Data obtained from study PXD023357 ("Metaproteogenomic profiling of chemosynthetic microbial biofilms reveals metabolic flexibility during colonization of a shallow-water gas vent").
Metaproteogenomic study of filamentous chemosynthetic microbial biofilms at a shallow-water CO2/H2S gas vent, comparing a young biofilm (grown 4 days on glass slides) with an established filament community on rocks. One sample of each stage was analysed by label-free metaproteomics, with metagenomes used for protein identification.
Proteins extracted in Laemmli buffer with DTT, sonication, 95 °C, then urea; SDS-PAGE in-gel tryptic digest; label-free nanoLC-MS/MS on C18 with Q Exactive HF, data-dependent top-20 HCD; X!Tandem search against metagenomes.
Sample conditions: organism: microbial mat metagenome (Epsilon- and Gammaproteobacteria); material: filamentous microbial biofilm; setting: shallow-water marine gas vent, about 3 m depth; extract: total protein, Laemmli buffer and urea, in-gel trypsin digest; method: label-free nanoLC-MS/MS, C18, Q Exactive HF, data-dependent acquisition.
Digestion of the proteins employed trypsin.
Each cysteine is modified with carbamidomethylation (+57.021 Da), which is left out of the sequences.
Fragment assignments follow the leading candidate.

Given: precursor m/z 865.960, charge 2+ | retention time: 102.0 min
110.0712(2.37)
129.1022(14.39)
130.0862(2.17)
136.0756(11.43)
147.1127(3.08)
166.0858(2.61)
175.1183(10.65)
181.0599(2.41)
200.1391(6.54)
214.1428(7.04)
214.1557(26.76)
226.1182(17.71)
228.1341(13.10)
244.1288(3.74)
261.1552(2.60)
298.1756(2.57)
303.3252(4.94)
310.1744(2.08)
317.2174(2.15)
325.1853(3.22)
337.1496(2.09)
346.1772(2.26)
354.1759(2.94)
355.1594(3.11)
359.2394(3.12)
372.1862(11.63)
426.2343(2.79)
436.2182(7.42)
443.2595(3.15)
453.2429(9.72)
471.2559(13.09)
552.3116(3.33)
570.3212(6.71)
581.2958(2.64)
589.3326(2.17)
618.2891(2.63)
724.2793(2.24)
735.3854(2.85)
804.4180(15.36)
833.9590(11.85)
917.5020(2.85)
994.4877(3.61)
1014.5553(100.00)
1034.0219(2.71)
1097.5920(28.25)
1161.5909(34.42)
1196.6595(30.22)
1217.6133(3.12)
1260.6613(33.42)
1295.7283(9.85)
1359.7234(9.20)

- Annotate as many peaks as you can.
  {"175.1183": "y(1)+", "200.1391": "int(VQ-CO)", "226.1182": "b(3)-H2O+", "228.1341": "int(VQ)", "244.1288": "b(3)+", "298.1756": "int(PIS)", "346.1772": "int(VVM[Oxidation])", "354.1759": "b(4)-H2O+", "355.1594": "b(4)-NH3+", "359.2394": "y(3)+", "372.1862": "b(4)+", "426.2343": "int(PISQ)", "443.2595": "a(5)+", "453.2429": "b(5)-H2O+", "471.2559": "b(5)+", "552.3116": "b(6)-H2O+", "570.3212": "b(6)+", "581.2958": "y(10)++", "589.3326": "y(5)+", "735.3854": "y(13)-H2O++", "804.4180": "y(7)+", "833.9590": "precursor-CH4SO++", "917.5020": "y(8)+", "1014.5553": "y(9)+", "1097.5920": "y(10)-CH4SO+", "1161.5909": "y(10)+", "1196.6595": "y(11)-CH4SO+", "1260.6613": "y(11)+", "1295.7283": "y(12)-CH4SO+", "1359.7234": "y(12)+"}

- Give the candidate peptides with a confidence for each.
  * GSVQVVM[Oxidation]PISQTEALR (secure)

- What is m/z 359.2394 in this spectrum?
  At m/z 359.2394: y(3)+, corresponding to the last 3 residues (ALR), charge 1+.

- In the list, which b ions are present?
  b3, b4, b5 and b6.

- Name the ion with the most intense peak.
  Peak m/z 1014.5553 -> y(9)+: the last 9 residues (PISQTEALR), charge 1+.